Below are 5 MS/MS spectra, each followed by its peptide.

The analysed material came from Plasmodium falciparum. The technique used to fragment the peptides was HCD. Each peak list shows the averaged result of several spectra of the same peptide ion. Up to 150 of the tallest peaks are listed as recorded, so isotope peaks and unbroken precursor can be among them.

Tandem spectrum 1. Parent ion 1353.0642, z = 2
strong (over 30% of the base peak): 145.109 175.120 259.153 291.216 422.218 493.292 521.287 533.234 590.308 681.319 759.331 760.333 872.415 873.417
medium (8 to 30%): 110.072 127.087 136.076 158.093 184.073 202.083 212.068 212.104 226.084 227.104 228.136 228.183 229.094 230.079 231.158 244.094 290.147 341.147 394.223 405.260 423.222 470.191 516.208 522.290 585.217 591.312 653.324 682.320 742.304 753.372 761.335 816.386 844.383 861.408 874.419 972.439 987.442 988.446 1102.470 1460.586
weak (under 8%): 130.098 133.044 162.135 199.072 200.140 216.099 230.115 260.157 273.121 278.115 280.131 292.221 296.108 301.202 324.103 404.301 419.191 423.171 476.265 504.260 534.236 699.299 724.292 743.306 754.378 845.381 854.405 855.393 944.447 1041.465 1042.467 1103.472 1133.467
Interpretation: (+144.10)-NYVC(+57.02)YQC(+57.02)INEDDDIPENEDR
Estimated confidence: confident, 99%
Other candidates: none close
PTMs: an iTRAQ 4-plex tag on the N-terminus, carbamidomethylation on C4 and carbamidomethylation on C7
Formula: C108[13C]3H165N30[15N]O44S2
Bonds covered: 15 of 19
Peaks accounted for: 133.044 immonium C(cam), 136.076 immonium Y, 145.109 cleaved tag, 158.093 y1-NH3, 175.120 y1, 200.140 int(IN-CO), 216.099 int(NE-CO), 226.084 int(NE-H2O), 227.104 int(PE), 228.136 int(IN), 231.158 a1, 244.094 int(NE), 259.153 b1, 260.157 b1 iso1, 273.121 y2-NH3, 290.147 y2, 296.108 int(C(+57.02)Y-CO), 324.103 int(C(+57.02)Y), 341.147 int(PEN), 394.223 a2, 419.191 y3, 422.218 b2, 423.171 int(YVC(+57.02)), 423.222 b2 iso1, 470.191 int(PENE), 493.292 a3, 504.260 b3-NH3, 516.208 y4-NH3, 521.287 b3, 522.290 b3 iso1, 533.234 y4, 534.236 y4 iso1, 585.217 int(PENED), 653.324 a4, 681.319 b4, 682.320 b4 iso1, 742.304 y6-NH3, 743.306 y6-NH3 iso1, 759.331 y6, 760.333 y6 iso1, 761.335 y6 iso2, 816.386 a5, 844.383 b5, 845.381 b5 iso1, 854.405 y7-H2O, 855.393 y7-NH3, 872.415 y7, 873.417 y7 iso1, 874.419 y7 iso2, 944.447 a6, 972.439 b6, 987.442 y8, 988.446 y8 iso1, 1102.470 y9, 1103.472 y9 iso1, 1133.467 y18-H2O²⁺, 1460.586 y12

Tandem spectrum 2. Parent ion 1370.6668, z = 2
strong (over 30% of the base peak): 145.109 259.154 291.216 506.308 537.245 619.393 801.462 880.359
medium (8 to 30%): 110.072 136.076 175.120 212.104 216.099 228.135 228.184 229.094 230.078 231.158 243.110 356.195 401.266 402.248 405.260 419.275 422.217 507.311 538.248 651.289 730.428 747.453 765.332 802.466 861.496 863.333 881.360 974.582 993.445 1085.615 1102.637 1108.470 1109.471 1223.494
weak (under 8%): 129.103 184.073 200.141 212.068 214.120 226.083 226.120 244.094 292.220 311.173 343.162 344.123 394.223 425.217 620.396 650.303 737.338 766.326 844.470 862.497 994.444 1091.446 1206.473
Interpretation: (+144.10)-NYDNNDLDDTNSIQLNQISQK(+144.10)
Estimated confidence: confident, 99%
Other candidates: none close
PTMs: an iTRAQ 4-plex tag on the N-terminus and an iTRAQ 4-plex tag on K21
Formula: C108[13C]6H182N32[15N]2O44
Bonds covered: 17 of 20
Peaks accounted for: 136.076 immonium Y, 145.109 cleaved tag, 200.141 int(LN-CO), 216.099 int(TN), 228.135 int(LN), 229.094 int(NN), 230.078 int(DN), 231.158 a1, 243.110 int(NQ), 259.154 b1, 291.216 y1, 292.220 y1 iso1, 343.162 int(NDL), 344.123 int(DNN), 356.195 int(QLN), 394.223 a2, 401.266 y2-H2O, 402.248 y2-NH3, 419.275 y2, 422.217 b2, 506.308 y3, 507.311 y3 iso1, 537.245 b3, 538.248 b3 iso1, 619.393 y4, 620.396 y4 iso1, 651.289 b4, 730.428 y5-NH3, 737.338 a5, 747.453 y5, 765.332 b5, 766.326 b5 iso1, 844.470 y6-NH3, 861.496 y6, 862.497 y6 iso1, 863.333 b6-NH3, 880.359 b6, 881.360 b6 iso1, 974.582 y7, 993.445 b7, 994.444 b7 iso1, 1085.615 y8-NH3, 1091.446 b8-NH3, 1102.637 y8, 1108.470 b8, 1109.471 b8 iso1, 1206.473 b9-NH3, 1223.494 b9

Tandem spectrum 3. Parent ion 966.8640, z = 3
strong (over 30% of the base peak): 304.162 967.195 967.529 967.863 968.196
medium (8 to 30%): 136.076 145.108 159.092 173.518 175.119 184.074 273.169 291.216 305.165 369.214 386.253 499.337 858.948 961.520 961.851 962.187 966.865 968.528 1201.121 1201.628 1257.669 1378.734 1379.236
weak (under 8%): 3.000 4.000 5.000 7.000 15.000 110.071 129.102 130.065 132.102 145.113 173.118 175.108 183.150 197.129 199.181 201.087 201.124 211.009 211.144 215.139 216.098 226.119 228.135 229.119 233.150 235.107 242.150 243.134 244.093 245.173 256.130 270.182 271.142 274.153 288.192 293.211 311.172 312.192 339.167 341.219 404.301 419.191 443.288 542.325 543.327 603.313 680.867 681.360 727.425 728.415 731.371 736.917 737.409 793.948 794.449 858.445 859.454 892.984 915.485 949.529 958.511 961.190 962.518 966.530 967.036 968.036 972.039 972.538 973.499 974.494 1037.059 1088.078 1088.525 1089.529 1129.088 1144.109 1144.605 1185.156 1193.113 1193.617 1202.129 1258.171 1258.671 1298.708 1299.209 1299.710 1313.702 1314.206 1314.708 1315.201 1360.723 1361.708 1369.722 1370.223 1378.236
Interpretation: (+144.10)-QLINNTELQNLLK(+144.10)DLEQALDER
Estimated confidence: confident, 99%
Other candidates: none close
PTMs: an iTRAQ 4-plex tag on the N-terminus and an iTRAQ 4-plex tag on K13
Formula: C119[13C]6H212N34[15N]2O42
Bonds covered: 14 of 21
Peaks accounted for: 145.108 cleaved tag, 175.119 y1, 245.173 a1, 273.169 b1, 304.162 y2, 305.165 y2 iso1, 341.219 int(LIN), 386.253 b2, 419.191 y3, 499.337 b3, 603.313 y5, 680.867 y10²⁺, 681.360 y10²⁺ iso1, 727.425 b5, 731.371 y6, 737.409 y11²⁺, 793.948 y12²⁺, 794.449 y12²⁺ iso1, 961.190 precursor-NH3³⁺, 961.520 precursor-NH3³⁺ iso1, 961.851 precursor-NH3³⁺ iso2, 962.187 precursor-NH3³⁺ iso3, 966.865 precursor³⁺, 973.499 y8, 974.494 y8 iso1, 1088.525 y9, 1089.529 y9 iso1, 1360.723 y10, 1361.708 y10 iso1

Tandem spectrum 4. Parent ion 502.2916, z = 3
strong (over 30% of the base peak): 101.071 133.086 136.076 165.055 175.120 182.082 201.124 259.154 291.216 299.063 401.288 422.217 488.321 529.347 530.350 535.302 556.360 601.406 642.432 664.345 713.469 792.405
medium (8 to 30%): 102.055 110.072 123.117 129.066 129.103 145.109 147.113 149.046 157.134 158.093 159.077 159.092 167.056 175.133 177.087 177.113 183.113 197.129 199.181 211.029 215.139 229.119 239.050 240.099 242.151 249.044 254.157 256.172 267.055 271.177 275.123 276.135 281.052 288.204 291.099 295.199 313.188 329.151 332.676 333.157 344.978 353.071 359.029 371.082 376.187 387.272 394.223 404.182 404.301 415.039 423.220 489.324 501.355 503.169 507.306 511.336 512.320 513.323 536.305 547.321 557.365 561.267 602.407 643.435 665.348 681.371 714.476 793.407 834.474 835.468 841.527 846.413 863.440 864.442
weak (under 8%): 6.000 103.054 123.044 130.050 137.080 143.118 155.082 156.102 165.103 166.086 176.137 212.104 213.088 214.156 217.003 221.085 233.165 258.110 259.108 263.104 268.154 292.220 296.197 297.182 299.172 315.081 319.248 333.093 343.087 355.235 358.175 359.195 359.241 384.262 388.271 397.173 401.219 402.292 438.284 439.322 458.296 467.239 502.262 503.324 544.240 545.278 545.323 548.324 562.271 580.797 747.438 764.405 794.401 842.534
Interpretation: (+144.10)-NYIEQAIQLLR
Estimated confidence: confident, 99%
Other candidates: none close
PTMs: an iTRAQ 4-plex tag on the N-terminus
Formula: C65[13C]3H113N18[15N]O19
Bonds covered: 10 of 10
Peaks accounted for: 101.071 immonium Q, 102.055 immonium E, 136.076 immonium Y, 137.080 immonium Y iso1, 145.109 cleaved tag, 158.093 y1-NH3, 175.120 y1, 259.154 b1, 271.177 y2-NH3, 288.204 y2, 313.188 int(QAI), 329.151 int(EQA), 355.235 int(IQL), 384.262 y3-NH3, 394.223 a2, 401.288 y3, 402.292 y3 iso1, 422.217 b2, 423.220 b2 iso1, 507.306 a3, 511.336 y4-H2O, 512.320 y4-NH3, 513.323 y4-NH3 iso1, 529.347 y4, 530.350 y4 iso1, 535.302 b3, 536.305 b3 iso1, 642.432 y5, 643.435 y5 iso1, 664.345 b4, 665.348 b4 iso1, 713.469 y6, 714.476 y6 iso1, 764.405 a5, 792.405 b5, 793.407 b5 iso1, 794.401 b5 iso2, 841.527 y7, 842.534 y7 iso1, 846.413 b6-NH3, 863.440 b6, 864.442 b6 iso1

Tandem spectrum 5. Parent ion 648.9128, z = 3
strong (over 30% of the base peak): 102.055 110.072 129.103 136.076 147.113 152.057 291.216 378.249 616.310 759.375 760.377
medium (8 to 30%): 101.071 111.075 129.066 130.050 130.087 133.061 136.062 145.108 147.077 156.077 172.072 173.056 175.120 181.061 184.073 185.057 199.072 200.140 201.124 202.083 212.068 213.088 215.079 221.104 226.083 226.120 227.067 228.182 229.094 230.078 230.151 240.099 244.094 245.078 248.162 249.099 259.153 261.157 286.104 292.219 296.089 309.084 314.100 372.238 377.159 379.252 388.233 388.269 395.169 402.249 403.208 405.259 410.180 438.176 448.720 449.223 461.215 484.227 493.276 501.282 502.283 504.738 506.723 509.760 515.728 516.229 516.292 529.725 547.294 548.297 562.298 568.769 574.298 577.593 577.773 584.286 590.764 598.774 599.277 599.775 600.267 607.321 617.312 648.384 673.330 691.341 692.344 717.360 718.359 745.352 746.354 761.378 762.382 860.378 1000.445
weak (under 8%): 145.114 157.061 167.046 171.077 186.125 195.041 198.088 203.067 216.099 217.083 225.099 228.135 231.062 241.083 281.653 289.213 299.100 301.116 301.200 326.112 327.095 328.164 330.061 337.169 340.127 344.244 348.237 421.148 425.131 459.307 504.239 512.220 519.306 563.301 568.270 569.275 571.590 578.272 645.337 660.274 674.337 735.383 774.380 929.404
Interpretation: (+144.10)-NIEDEDS(+79.97)EES(+79.97)DSK(+144.10)
Estimated confidence: confident, 99%
Other candidates: none close
PTMs: an iTRAQ 4-plex tag on the N-terminus, phosphorylation on S7, phosphorylation on S10 and an iTRAQ 4-plex tag on K13
Formula: C65[13C]6H115N17[15N]2O40P2
Bonds covered: 10 of 12
Peaks accounted for: 102.055 immonium E, 145.108 cleaved tag, 259.153 b1, 281.653 y4-H3PO4²⁺, 291.216 y1, 292.219 y1 iso1, 344.244 a2, 372.238 b2, 378.249 y2, 379.252 y2 iso1, 493.276 y3, 501.282 b3, 502.283 b3 iso1, 562.298 y4-H3PO4, 563.301 y4-H3PO4 iso1, 599.277 b4-NH3, 616.310 b4, 617.312 b4 iso1, 660.274 y4, 691.341 y5-H3PO4, 692.344 y5-H3PO4 iso1, 717.360 a5, 745.352 b5, 746.354 b5 iso1, 860.378 b6, 929.404 b7-H3PO4